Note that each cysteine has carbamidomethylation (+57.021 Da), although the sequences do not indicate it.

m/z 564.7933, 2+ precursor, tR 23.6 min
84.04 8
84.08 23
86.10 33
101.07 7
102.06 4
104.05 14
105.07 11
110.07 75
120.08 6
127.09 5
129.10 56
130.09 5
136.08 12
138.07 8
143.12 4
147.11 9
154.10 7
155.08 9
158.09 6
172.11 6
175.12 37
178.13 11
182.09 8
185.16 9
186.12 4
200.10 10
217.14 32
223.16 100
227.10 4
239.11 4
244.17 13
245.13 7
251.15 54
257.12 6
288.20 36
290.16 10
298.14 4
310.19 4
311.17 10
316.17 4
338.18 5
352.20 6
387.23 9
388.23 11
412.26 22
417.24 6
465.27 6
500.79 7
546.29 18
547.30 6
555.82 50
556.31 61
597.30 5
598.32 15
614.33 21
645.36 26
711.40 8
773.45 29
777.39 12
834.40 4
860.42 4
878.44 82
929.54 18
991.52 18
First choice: HITYPEAAAR, probability 99%
Mods: none
Formula: C50H77N15O15
Calculated monoisotopic mass: 1127.5724 Da
Precursor mass error: -0.3 ppm
Explained intensity: 44%
Bonds covered: 6 of 9
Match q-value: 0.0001
Matched peaks:
mz,ion
84.04,imm E-H2O
86.10,imm L/I
102.06,imm E
110.07,imm H
136.08,imm Y
158.09,y1-NH3
175.12,y1
223.16,a2
227.10,internal-PE
251.15,b2
298.14,internal-PEA
352.20,b3
388.23,y4
597.30,y6-NH3
614.33,y6
777.39,y7
860.42,y8-H2O
878.44,y8
991.52,y9
Further peaks fit a co-eluting peptide: QAGVKVEEIR [z=2] - b2 200.10, b3 257.12, y2 288.20, y3 417.24, y4 546.29, y5 645.36, y6 773.45, y8 929.54

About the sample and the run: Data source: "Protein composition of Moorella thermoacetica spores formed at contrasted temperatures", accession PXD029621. This one is from Moorella thermoacetica ATCC 39073. Recorded for this sample: strain: ATCC 39073; material: spores; treatment: sporulation at 55 °C; medium: meat liver agar; extract: total spore protein extract. The proteins were cleaved with trypsin. Instrument: Exactive Plus, HCD.